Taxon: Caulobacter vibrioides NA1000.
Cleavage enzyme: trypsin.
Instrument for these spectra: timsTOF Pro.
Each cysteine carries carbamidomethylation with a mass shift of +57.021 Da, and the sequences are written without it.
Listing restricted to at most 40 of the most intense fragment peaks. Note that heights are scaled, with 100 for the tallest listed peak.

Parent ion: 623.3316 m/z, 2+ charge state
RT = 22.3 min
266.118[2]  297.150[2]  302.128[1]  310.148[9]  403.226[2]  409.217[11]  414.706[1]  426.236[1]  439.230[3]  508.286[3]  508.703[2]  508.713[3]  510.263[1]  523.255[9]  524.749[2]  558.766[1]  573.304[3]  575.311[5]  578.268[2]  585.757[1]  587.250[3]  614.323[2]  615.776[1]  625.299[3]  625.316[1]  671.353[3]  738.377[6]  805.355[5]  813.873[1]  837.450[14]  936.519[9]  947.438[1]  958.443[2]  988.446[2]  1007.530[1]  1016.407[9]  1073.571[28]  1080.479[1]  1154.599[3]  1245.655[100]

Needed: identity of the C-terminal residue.
Residue: arginine (R).

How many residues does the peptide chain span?
It has 11 residues.

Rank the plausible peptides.
TAHVVYTAIDR 99%

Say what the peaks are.
310.148,b3
403.226,y3
409.217,b4
508.286,b5
575.311,y5
614.323,precursor-H2O²⁺
671.353,b6
738.377,y6
837.450,y7
936.519,y8
1073.571,y9
1245.655,precursor

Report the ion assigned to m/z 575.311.
Identity of m/z 575.311: y5 - the last 5 residues (TAIDR), charge 1+.

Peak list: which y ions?
y3, y5, y6, y7, y8 and y9.

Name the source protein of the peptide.
beta-N-acetylhexosaminidase (CCNA_02085, A0A0H3C9G9), residues 221 to 231.